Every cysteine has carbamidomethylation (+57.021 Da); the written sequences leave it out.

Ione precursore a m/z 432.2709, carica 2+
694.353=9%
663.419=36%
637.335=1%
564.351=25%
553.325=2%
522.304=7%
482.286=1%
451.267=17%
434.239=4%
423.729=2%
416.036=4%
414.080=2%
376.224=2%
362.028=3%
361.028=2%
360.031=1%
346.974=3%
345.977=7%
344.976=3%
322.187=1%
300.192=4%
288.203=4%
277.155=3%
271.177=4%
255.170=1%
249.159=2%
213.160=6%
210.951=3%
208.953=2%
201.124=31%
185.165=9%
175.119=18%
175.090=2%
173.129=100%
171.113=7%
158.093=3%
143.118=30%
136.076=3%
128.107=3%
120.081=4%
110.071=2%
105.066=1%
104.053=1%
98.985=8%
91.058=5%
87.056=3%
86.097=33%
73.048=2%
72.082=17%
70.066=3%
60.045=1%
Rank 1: SIVLYLR [99%]
Mods: none
Chemical formula: C41H70N10O10
Calculated mass: 862.5276 Da
Mass error: -0.5 ppm
Bond coverage: 5 of 6
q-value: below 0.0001
Protein's organism: Frankia alni
Measured neutral mass: 862.527 Da
Residues the ladder does not order: S1-I2
Peak annotations: 60.05 a1; 72.08 immonium V; 86.10 immonium L/I; 136.08 immonium Y; 158.09 y1-17; 173.13 a2; 175.12 y1; 185.17 internal IV-28; 201.12 b2; 213.16 internal IV; 249.16 internal LY-28; 271.18 y2-17; 277.16 internal LY; 288.20 y2; 300.19 b3; 376.22 internal VLY; 434.24 y3-17; 451.27 y3; 564.35 y4; 663.42 y5

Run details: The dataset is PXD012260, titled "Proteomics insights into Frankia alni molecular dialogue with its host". Sample source (organism): Frankia alni ACN14a. Digestion: trypsin. Instrument of acquisition: Q Exactive.